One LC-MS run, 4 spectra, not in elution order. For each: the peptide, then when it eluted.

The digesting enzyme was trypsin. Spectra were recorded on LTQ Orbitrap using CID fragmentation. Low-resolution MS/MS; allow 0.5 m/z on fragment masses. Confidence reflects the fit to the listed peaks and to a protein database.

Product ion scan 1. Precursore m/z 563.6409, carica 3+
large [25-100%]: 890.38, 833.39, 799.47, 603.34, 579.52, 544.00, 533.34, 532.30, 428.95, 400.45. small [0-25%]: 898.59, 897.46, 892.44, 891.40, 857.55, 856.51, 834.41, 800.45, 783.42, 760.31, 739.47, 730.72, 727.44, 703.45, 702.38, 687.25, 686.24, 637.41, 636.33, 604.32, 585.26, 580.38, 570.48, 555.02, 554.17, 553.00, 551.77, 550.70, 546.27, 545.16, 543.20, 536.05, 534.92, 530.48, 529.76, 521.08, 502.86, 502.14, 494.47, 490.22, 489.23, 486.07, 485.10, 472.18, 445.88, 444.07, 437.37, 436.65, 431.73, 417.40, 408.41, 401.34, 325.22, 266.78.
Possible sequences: {"VAREETFGPVAPLFR": 0.99}
Fragment ions:
mz,ion
532.30,y4
400.45,y7 2+
890.38,b8
544.00,b10 2+
428.95,y8 2+
603.34,y5
833.39,b7
533.34,y4 isotope
579.52,b11 2+
799.47,y7
891.40,b8 isotope
534.92,b10-H2O 2+
604.32,y5 isotope
445.88,b8 2+
834.41,b7 isotope
570.48,b11-H2O 2+
800.45,y7 isotope
436.65,b8-H2O 2+
702.38,y6
494.47,b9 2+
266.78,y4 2+
856.51,y8
585.26,b5
703.45,y6 isotope
686.24,b6
857.55,y8 isotope
Elution time: 87.9 minutes

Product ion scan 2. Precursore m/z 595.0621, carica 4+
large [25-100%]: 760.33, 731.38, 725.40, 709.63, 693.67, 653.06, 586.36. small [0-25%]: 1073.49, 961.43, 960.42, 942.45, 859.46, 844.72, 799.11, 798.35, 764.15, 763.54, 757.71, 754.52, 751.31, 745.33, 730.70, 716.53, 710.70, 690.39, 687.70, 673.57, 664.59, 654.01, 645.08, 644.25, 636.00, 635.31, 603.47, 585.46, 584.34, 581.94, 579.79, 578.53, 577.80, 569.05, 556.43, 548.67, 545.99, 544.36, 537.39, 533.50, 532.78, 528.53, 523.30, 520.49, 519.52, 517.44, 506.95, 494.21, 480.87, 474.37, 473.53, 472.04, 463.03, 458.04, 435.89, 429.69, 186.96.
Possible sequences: {"VSISKENTTIVDGSGAKTDIEGR": 0.99}
Fragment ions:
mz,ion
731.38,y21 3+
653.06,y13 2+
586.36,b11 2+
709.63,y14 2+
760.33,y15 2+ or y22 3+
693.67,y20 3+
545.99,y11 2+
528.53,b10-H2O 2+
473.53,y14 3+
537.39,b10 2+ or y11-NH3 2+
644.25,b6 or b12 2+
480.87,b9 2+
603.47,y12 2+
960.42,b9
859.46,b8
517.44,y10 2+
690.39,y6
942.45,b9-H2O
961.43,b9 isotope
Elution time: 58.8 minutes

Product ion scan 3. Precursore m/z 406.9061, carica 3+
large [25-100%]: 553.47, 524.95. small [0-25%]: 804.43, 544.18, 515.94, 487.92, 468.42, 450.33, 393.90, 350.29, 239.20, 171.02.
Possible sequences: {"IGIMPGSIFRK": 0.99}
Fragment ions:
mz,ion
553.47,y10 2+
524.95,y9 2+
468.42,y8 2+
393.90,y7-H2O 2+
171.02,b2
804.43,y7
450.33,y3
Elution time: 82.3 minutes

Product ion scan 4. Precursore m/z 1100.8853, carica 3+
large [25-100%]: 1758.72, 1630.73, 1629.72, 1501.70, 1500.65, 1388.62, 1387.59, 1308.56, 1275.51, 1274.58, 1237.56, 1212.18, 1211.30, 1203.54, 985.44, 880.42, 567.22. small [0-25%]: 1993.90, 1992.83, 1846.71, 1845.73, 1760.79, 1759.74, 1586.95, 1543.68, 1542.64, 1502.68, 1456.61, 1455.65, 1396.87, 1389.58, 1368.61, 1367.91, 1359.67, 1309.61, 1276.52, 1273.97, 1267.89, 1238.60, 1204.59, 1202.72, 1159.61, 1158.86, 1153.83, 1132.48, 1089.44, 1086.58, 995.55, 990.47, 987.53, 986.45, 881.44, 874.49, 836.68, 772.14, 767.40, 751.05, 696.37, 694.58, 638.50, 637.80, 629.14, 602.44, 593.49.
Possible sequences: {"(+42.01)-SVATPSREDFAALLEESFAKNDLAEGYVTK": 0.99}
Fragment ions:
mz,ion
1211.30,b22 2+
1387.59,b13
1274.58,b12
985.44,b9 or b27 3+
1500.65,b14
880.42,y8
1388.62,b13 isotope
1237.56,y11
1203.54,b11
1501.70,b14 isotope
1275.51,b12 isotope
567.22,y5
1308.56,y12
1629.72,b15
1758.72,b16
1630.73,b15 isotope
1759.74,b16 isotope
637.80,b12 2+
1158.86,y21 2+
602.44,b11 2+
1238.60,y11 isotope
995.55,y9
1309.61,y12 isotope
1367.91,b25 2+
1455.65,y13
1132.48,b10
1992.83,b18
767.40,y7
1542.64,y14
1267.89,b23 2+
1204.59,b11 isotope
696.37,y6
881.44,y8 isotope
1993.90,b18 isotope
751.05,b14 2+
1845.73,b17
1153.83,b21 2+
1456.61,y13 isotope
1543.68,y14 isotope
1846.71,b17 isotope
836.68,y15 2+
Elution time: 113.3 minutes